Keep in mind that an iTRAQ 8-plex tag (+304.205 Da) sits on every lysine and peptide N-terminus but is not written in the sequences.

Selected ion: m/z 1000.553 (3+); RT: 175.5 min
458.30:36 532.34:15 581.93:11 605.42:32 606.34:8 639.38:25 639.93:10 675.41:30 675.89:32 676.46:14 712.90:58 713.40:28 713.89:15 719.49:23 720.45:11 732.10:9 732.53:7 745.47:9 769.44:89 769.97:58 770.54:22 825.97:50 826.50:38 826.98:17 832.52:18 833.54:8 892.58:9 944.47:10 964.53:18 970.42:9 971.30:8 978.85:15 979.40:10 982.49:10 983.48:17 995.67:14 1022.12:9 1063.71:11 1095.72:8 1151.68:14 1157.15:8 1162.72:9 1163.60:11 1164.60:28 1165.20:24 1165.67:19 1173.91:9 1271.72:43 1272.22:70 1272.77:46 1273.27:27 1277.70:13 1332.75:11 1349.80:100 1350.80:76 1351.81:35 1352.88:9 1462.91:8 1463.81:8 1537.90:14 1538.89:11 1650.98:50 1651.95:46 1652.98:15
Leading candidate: EESQSVVVDFLLPTGVYLNFPVSR [strong, 90%]
Modified residues: only the fixed ones
Chemical formula: C131[13C]7H215N32[15N]O41
Share of listed intensity explained: 55%
Bond coverage: 13 of 23
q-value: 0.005
Fragment annotation:
- y4, 458.30
- y5, 605.42
- y6, 719.49
- y7, 832.52
- y8, 995.67
- y10, 1151.68
- y12, 1349.80
- y12(2+), 675.41
- y13, 1462.91
- y13(2+), 732.10
- b6, 964.53
- b7, 1063.71
- b8, 1162.72
- b8(2+), 581.93
- b9, 1277.70
- b10(2+), 712.90
- b11, 1537.90
- b11(2+), 769.44
- b12, 1650.98
- b12(2+), 825.97
- b20(2+), 1271.72
- y12-NH3, 1332.75
- y5 iso1, 606.34
- y6 iso1, 720.45
- y7 iso1, 833.54
- y12 iso1, 1350.80
- y13 iso1, 1463.81
- b11 iso1, 1538.89
- b12 iso1, 1651.95

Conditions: The specimen is from Mus musculus. Light formalin crosslinking, p85 PI3K immunoprecipitation, urea denaturation, TCEP/4-vinylpyridine, trypsin digest, iTRAQ 8plex, pooled; C18 pH 2 cleanup plus high-pH RP fractions; 260-min nano-LC C18, Orbitrap Fusion SPS-MS3 reporter quantification. Experimental condition: strain: Ht22; material: cells; extract: PI3K p85 immunoprecipitate; mixed channels: astrocyte conditioned media x3, cell-free media x3, blocking-peptide negative control. Proteins were cut into peptides with trypsin. Acquisition: CID on Orbitrap Fusion. Fragments were measured at unit resolution, so match them within 0.5 m/z.